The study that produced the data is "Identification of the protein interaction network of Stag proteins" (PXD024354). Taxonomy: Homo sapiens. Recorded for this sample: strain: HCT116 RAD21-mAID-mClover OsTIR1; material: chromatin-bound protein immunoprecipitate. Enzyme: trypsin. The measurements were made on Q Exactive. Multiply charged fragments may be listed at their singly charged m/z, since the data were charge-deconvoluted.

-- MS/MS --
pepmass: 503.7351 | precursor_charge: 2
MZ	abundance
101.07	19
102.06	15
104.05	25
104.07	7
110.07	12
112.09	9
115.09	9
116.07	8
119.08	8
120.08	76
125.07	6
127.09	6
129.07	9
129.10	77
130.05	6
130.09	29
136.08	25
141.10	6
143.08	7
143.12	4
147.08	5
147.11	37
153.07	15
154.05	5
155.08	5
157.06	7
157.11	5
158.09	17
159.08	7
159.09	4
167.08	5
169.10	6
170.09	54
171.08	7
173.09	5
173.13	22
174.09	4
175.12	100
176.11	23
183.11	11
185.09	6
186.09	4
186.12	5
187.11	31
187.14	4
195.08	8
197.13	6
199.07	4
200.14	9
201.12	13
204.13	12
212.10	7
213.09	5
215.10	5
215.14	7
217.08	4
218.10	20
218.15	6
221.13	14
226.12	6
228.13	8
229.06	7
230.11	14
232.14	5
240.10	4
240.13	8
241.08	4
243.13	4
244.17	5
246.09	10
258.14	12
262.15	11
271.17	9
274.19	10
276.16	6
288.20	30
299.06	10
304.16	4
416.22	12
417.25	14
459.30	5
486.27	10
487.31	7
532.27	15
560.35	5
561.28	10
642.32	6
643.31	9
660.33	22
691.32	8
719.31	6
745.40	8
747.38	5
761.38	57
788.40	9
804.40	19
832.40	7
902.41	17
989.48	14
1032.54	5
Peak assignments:
175.12 y1 +R
288.20 y2 +L
417.25 y3 +E
532.27 y4 +D
660.33 y5 +Q
761.38 y6 +T
246.09 b2 +NM
157.11 y1-H2O
158.09 y1-NH3
271.17 y2-NH3
642.32 y5-H2O
643.31 y5-NH3
229.06 b2-NH3
218.10 a2
101.07 imm Q
102.06 imm E
104.05 imm M
112.09 imm R-NH3
Call: NMTQDELR
Chance of being right: 0.99
Formula: C39H67N13O16S | Theoretical neutral mass: 1005.4549 Da | Mass error: +0.7 ppm | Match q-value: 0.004 | Source protein: ELAV-like protein 1 (ELAVL1, Q15717) | Precursor neutral mass: 1005.456 Da | Peptide ends: one end was not made by the enzyme | Order taken from the database: N1-M2